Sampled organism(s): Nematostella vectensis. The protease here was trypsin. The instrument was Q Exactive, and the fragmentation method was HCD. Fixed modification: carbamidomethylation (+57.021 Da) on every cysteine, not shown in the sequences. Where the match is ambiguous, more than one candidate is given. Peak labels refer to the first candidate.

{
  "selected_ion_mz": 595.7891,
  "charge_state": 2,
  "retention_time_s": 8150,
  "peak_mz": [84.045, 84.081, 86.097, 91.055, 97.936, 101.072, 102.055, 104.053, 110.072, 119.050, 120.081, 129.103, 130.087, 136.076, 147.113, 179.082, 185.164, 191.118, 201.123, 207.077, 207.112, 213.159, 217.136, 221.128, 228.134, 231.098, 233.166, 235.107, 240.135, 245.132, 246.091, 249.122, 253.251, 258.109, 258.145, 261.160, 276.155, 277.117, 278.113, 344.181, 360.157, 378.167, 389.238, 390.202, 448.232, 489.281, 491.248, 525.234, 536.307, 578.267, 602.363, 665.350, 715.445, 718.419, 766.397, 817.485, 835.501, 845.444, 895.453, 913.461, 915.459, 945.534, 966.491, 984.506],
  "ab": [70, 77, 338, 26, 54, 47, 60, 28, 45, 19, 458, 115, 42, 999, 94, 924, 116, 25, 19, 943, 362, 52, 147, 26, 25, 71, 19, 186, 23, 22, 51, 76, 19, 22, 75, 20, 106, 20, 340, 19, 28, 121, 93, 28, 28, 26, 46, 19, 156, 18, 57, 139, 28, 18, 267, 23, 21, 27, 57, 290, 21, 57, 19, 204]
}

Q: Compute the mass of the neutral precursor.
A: Subtract 1.00728 from the m/z and multiply the result by 2: 1189.564 Da.

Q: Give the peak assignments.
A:
- 147.11: y1 +K
- 276.16: y2 +E
- 389.24: y3 +L
- 536.31: y4 +F
- 665.35: y5 +E
- 766.40: y6 +T
- 913.46: y7 +F
- 984.51: y8 +A
- 207.08: b1 +(carb)-Y
- 278.11: b2 +A
- 129.10: y1-H2O
- 130.09: y1-NH3
- 258.15: y2-H2O
- 895.45: y7-H2O
- 448.23: y7-H2O²⁺
- 966.49: y8-H2O
- 179.08: a1
- 221.13: internal FT-CO
- 231.10: internal TE
- 233.17: internal FL-CO
- 249.12: internal FT
- 261.16: internal FL
- 277.12: internal EF
- 360.16: internal FTE-H2O
- 378.17: internal FTE
- 390.20: internal EFL
- 491.25: internal TEFL
- 525.23: internal FTEF
- 84.05: imm(E-H2O)
- 84.08: imm(K-NH3)
- 86.10: imm(L/I)
- 102.06: imm(E)
- 120.08: imm(F)
- 136.08: imm(Y)

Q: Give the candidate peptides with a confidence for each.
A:
- (carb)-YAFTEFLEK [highly likely, 85%]

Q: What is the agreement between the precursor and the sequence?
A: Theory gives m/z 595.7900; the error is then -1.6 ppm.